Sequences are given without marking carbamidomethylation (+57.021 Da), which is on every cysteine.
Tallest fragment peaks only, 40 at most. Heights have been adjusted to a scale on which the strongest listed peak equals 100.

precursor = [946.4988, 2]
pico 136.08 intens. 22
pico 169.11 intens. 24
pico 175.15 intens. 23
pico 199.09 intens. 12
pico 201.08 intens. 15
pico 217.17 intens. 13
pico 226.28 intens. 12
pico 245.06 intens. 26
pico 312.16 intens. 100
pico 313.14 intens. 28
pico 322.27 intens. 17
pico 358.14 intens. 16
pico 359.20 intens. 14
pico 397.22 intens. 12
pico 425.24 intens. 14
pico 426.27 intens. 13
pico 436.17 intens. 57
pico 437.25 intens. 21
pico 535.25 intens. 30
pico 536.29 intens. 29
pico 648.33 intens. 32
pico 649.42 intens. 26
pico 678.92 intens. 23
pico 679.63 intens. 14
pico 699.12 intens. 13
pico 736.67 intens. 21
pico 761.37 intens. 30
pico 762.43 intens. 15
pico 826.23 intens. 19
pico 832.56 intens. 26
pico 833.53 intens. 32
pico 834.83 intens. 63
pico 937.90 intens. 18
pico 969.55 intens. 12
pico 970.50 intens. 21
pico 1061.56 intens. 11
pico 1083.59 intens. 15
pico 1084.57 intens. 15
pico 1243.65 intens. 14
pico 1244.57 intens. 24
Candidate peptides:
* (pyro)-QIPVDICNHALLVGFGR: almost certain, 99%
PTMs: cyclisation to pyroglutamate on the N-terminus
Theoretical neutral mass: 1890.9774 Da
Cleavages seen: 13 of 16
Measured neutral mass: 1890.983 Da
Residues the ladder does not order: Q1-I2, G14-G16
Peak annotations: 175.15 (y1 +R) | 436.17 (y4 +GFG) | 535.25 (y5 +V) | 648.33 (y6 +L) | 761.37 (y7 +L) | 832.56 (y8 +A) | 969.55 (y9 +H) | 1083.59 (y10 +N) | 1243.65 (y11 +C) | 678.92 (y12²⁺ +I) | 736.67 (y13²⁺ +D) | 834.83 (y15²⁺ +PV) | 322.27 (b3 +(pyro)-QIP) | 536.29 (b5 +VD) | 1244.57 (b11) | 437.25 (y4 isotope) | 762.43 (y7 isotope)

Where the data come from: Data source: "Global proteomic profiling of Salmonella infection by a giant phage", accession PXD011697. In terms of species, the sample is from Salmonella phage SPN3US. Sample conditions: material: cells; medium: M9CA medium with glucose. Digestion of the proteins employed trypsin. Recorded on Orbitrap Fusion Lumos. Fragment m/z values are accurate only to about 0.5.